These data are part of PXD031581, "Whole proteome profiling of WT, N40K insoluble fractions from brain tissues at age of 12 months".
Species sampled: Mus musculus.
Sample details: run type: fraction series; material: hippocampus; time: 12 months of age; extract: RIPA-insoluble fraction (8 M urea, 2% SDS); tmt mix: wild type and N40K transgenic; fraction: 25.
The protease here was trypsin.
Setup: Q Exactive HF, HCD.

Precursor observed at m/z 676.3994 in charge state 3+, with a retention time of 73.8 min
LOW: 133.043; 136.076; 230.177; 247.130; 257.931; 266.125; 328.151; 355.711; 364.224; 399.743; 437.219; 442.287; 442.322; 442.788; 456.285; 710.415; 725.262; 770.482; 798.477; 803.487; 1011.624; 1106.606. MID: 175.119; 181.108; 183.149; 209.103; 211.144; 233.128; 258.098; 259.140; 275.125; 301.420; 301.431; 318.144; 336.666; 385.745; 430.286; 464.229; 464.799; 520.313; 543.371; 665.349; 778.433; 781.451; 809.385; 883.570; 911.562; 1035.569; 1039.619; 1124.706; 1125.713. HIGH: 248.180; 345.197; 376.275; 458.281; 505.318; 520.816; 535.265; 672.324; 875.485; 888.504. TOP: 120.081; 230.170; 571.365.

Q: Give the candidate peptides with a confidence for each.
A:
1. [TMT6plex]-LRNNALQLPLC[Carbamidomethyl]EK[TMT6plex] 0.99

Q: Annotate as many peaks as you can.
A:
- immonium C(cam), 133.043
- tag ion, 230.170
- b4-NH3(2+), 355.711
- b4(2+), 364.224
- y1, 376.275
- b5(2+), 399.743
- b6(2+), 456.285
- y2, 505.318
- b7(2+), 520.313
- y3, 665.349
- b4-NH3, 710.415
- a5, 770.482
- y4, 778.433
- b5-NH3, 781.451
- b5, 798.477
- y5, 875.485
- a6, 883.570
- b6, 911.562
- a7, 1011.624
- b7, 1039.619
Another precursor seems to contribute: [TMT6plex]-DLLPYGFAIHHAGMTR, charge 3, m/z 676.70; its peaks: y1 175.119, b2 458.281, y4 464.229, y5 535.265, b3 571.365, y6 672.324, y7 809.385, b6 888.504, b7 1035.569, b8 1106.606